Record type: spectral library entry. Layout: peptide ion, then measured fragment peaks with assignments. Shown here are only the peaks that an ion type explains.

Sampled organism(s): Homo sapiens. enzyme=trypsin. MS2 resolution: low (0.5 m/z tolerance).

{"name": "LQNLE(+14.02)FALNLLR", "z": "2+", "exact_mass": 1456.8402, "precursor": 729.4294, "mz": [175.04, 225.17, 242.12, 339.16, 356.19, 441.18, 515.28, 584.23, 628.37, 699.39, 700.32, 846.45, 847.43, 989.50, 990.56, 1102.61, 1103.60, 1216.66, 1217.65], "intensity": [0.437, 0.304, 0.913, 0.284, 0.739, 0.266, 0.244, 0.220, 0.319, 0.647, 0.268, 0.922, 0.410, 1.000, 0.521, 0.321, 0.231, 0.930, 0.874], "ion": ["y1", "b2-NH3", "b2", "b3-NH3", "b3", "a4", "y4", "a5", "y5", "y6", "y6 isotope", "y7", "y7 isotope", "y8", "y8 isotope", "y9", "y9 isotope", "y10", "y10 isotope"]}
How sure: 90%